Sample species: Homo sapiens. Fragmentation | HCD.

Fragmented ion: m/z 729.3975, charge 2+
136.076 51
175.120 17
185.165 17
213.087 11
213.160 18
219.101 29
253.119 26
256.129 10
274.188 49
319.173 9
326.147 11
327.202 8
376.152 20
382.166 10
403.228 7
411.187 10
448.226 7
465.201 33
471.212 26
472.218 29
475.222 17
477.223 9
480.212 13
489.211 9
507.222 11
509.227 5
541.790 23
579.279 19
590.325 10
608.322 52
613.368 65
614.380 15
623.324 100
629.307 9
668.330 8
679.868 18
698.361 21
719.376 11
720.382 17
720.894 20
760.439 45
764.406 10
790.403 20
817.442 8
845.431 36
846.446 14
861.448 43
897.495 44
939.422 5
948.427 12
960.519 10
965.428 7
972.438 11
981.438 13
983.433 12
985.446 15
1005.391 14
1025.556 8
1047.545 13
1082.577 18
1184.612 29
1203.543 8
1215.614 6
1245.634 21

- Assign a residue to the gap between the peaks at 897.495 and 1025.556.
  Observed difference: 128.061. Matching residue: glutamine (Q). Residue mass: 128.059.

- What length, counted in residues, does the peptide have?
  It contains 12 residues.

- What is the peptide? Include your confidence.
  VLYGQHFPIEVR [secure]

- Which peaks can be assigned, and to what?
  175.120 (y(1)), 274.188 (y(2)), 403.228 (y(3)), 613.368 (y(5)), 760.439 (y(6)), 897.495 (y(7)), 1025.556 (y(8)), 1082.577 (y(9)), 541.790 (y(9)²⁺), 1245.634 (y(10)), 623.324 (y(10)²⁺), 679.868 (y(11)²⁺), 213.160 (b(2)), 698.361 (b(6)), 845.431 (b(7)), 1184.612 (b(10)), 185.165 (a(2)), 817.442 (a(7)), 720.894 (precursor-NH3²⁺), 136.076 (Imm-Y)

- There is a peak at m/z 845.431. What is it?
  m/z 845.431 represents b(7), namely the first 7 residues (VLYGQHF), charge 1+.

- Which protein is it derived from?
  Signal transducer and activator of transcription 5A (STAT5A, P42229), residues 20 to 31.